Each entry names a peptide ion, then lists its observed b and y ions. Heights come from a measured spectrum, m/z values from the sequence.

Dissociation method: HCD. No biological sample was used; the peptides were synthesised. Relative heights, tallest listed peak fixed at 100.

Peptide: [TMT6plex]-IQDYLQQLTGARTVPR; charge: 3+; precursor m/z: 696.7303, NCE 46
peak 175.119 42 [y1]
peak 186.124 3 [y3 2+]
peak 272.172 37 [y2]
peak 314.698 1 [y5 2+]
peak 343.254 35 [b1]
peak 350.217 1 [y6 2+]
peak 371.240 8 [y3]
peak 378.727 3 [y7 2+]
peak 471.313 17 [b2]
peak 472.288 11 [y4]
peak 485.793 1 [y9 2+]
peak 549.823 1 [y10 2+]
peak 586.340 100 [b3]
peak 613.852 1 [y11 2+]
peak 670.394 1 [y12 2+]
peak 699.426 1 [y6]
peak 749.403 35 [b4]
peak 751.926 5 [y13 2+]
peak 756.448 1 [y7]
peak 809.439 1 [y14 2+]
peak 857.495 2 [y8]
peak 862.487 12 [b5]
peak 873.468 1 [y15 2+]
peak 990.546 4 [b6]
peak 1118.604 1 [b7]

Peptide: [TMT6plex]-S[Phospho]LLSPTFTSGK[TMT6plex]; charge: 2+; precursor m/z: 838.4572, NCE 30
peak 376.276 26 [y1]
peak 397.169 33 [b1]
peak 433.297 13 [y2]
peak 520.329 23 [y3]
peak 621.377 19 [y4]
peak 623.337 36 [b3]
peak 710.369 8 [b4]
peak 768.445 16 [y5]
peak 807.422 6 [b5]
peak 869.493 8 [y6]
peak 966.546 100 [y7]
peak 1053.578 57 [y8]
peak 1166.662 18 [y9]
peak 1279.746 23 [y10]

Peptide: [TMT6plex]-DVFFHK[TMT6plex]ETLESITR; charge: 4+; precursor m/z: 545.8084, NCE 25
peak 175.119 17 [y1]
peak 276.167 8 [y2]
peak 345.197 12 [b1]
peak 389.251 9 [y3]
peak 411.578 80 [b6 3+]
peak 438.234 40 [b5 2+]
peak 444.266 14 [b2]
peak 454.592 79 [b7 3+]
peak 476.283 33 [y4]
peak 481.610 26 [y10 3+]
peak 488.275 82 [b8 3+]
peak 525.969 50 [b9 3+]
peak 530.633 10 [y11 3+]
peak 568.984 56 [b10 3+]
peak 591.334 36 [b3]
peak 597.994 16 [b11 3+]
peak 605.325 61 [y5]
peak 612.679 22 [y13 3+]
peak 616.863 7 [b6 2+]
peak 635.689 4 [b12 3+]
peak 653.382 100 [y9 2+]
peak 669.371 7 [b13 3+]
peak 681.385 6 [b7 2+]
peak 718.409 39 [y6]
peak 721.912 37 [y10 2+]
peak 731.908 6 [b8 2+]
peak 738.402 48 [b4]
peak 788.450 5 [b9 2+]
peak 795.446 8 [y11 2+]
peak 819.457 37 [y7]
peak 852.972 3 [b10 2+]
peak 948.500 44 [y8]

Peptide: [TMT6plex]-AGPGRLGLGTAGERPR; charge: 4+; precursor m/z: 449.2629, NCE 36
peak 175.119 50 [y1]
peak 214.640 26 [y3 2+]
peak 272.172 49 [y2]
peak 279.161 2 [y4 2+]
peak 301.207 19 [b1]
peak 307.672 5 [y5 2+]
peak 334.706 38 [b5 2+]
peak 343.191 12 [y6 2+]
peak 358.229 69 [b2]
peak 391.248 5 [b6 2+]
peak 393.714 9 [y7 2+]
peak 419.758 39 [b7 2+]
peak 422.225 49 [y8 2+]
peak 428.273 7 [y3]
peak 476.301 24 [b8 2+]
peak 478.767 22 [y9 2+]
peak 479.608 9 [y14 3+]
peak 498.615 25 [y15 3+]
peak 504.811 79 [b9 2+]
peak 507.278 100 [y10 2+]
peak 508.293 19 [b14 3+]
peak 512.303 24 [b4]
peak 540.644 18 [b15 3+]
peak 555.335 53 [b10 2+]
peak 557.315 2 [y4]
peak 563.820 59 [y11 2+]
peak 590.854 11 [b11 2+]
peak 614.337 14 [y5]
peak 619.364 22 [b12 2+]
peak 670.381 12 [y13 2+]
peak 683.886 15 [b13 2+]
peak 685.374 11 [y6]
peak 718.908 4 [y14 2+]
peak 747.418 17 [y15 2+]
peak 843.443 7 [y8]

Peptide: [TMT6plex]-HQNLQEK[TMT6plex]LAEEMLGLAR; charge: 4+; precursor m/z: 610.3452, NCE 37
peak 175.119 52 [y1]
peak 184.118 4 [b1 2+]
peak 246.156 8 [y2]
peak 248.147 30 [b2 2+]
peak 305.169 100 [b3 2+]
peak 359.240 5 [y3]
peak 361.711 27 [b4 2+]
peak 367.229 55 [b1]
peak 416.262 60 [y4]
peak 425.740 6 [b5 2+]
peak 446.263 20 [b7 3+]
peak 483.957 6 [b8 3+]
peak 490.262 5 [b6 2+]
peak 495.288 28 [b2]
peak 529.346 32 [y5]
peak 609.331 37 [b3]
peak 660.386 40 [y6]
peak 668.891 12 [b7 2+]
peak 722.415 23 [b4]
peak 725.433 8 [b8 2+]
peak 730.429 18 [y11 2+]
peak 760.951 5 [b9 2+]
peak 789.429 20 [y7]
peak 794.950 17 [y12 2+]
peak 825.472 10 [b10 2+]
peak 850.473 11 [b5]
peak 858.979 16 [y13 2+]
peak 889.994 14 [b11 2+]
peak 915.521 5 [y14 2+]
peak 918.471 21 [y8]
peak 955.514 6 [b12 2+]
peak 989.508 19 [y9]
peak 1102.593 10 [y10]